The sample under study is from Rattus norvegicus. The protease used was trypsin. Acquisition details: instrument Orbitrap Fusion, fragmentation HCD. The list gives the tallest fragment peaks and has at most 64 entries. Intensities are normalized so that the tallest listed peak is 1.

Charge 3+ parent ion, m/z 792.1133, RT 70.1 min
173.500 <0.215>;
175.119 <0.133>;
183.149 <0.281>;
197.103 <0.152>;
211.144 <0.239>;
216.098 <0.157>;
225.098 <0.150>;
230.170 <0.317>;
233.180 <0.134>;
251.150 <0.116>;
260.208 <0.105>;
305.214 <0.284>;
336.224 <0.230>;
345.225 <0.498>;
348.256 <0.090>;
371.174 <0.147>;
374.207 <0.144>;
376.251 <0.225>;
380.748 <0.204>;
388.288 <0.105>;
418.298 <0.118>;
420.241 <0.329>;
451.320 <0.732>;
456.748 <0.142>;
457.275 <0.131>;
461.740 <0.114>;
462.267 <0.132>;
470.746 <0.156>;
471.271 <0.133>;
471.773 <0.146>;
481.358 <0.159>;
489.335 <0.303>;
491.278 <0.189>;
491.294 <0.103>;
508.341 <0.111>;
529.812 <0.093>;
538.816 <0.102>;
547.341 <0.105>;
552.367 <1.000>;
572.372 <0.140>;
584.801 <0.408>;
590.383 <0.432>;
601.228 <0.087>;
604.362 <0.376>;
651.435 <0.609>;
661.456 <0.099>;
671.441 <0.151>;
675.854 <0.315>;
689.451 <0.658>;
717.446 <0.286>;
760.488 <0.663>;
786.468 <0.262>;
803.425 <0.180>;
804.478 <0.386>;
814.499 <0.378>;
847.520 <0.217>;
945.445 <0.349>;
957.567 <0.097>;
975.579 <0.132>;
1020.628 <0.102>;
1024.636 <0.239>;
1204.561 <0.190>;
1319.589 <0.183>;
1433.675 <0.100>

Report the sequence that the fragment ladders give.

At charge 3+, a precursor m/z of 792.1133 gives a neutral mass of 2373.318 Da.

Reading the y ions from the C-terminus, with water plus a proton (19.018) as the start:
y1 451.320: +432.302 = K(+304.21)
y2 552.367: +101.047 = T
y3 651.435: +99.068 = V
y4 814.499: +163.064 = Y
y6 1024.636: +210.137 = perhaps L/I + P (order unknown)
Last y ion to MH+: 1349.69 = a gap, not read here

With a proton (1.007) as the starting point, the b ladder from the N-terminus reads:
b1 376.251: +375.244 = A with the terminal +304.21
b2 489.335: +113.084 = L/I
b3 590.383: +101.048 = T
b4 689.451: +99.068 = V
b5 760.488: +71.037 = A
b6 847.520: +87.032 = S
b7 975.579: +128.059 = Q

Across the two ladders, b 975.579 to the complement of y 1024.636: 375.12 = a gap, not read here

Result: [+304.2071]-ALTVASQ{375.12}{210.137}YVTK[+304.2071], incomplete where a mass is shown. Leu and Ile weigh the same, so both are written L.

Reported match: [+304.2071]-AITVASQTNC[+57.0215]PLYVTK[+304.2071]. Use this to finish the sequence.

Gap 375.12 -> TNC[+57.0215] (375.121)
Gap 210.137 -> PL (210.137)
Calculated mass 2373.322 Da; observed 2373.318 Da.

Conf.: near certain, 99%
Peak annotations: 305.214 [whole tag] | 348.256 [a1] | 371.174 [C[+57.0215]PL internal] | 374.207 [PLY internal] | 376.251 [b1] | 451.320 [y1] | 489.335 [b2] | 552.367 [y2] | 572.372 [b3-H2O] | 590.383 [b3] | 651.435 [y3] | 661.456 [a4] | 671.441 [b4-H2O] | 689.451 [b4] | 760.488 [b5] | 814.499 [y4] | 847.520 [b6] | 957.567 [b7-H2O] | 975.579 [b7] | 1024.636 [y6]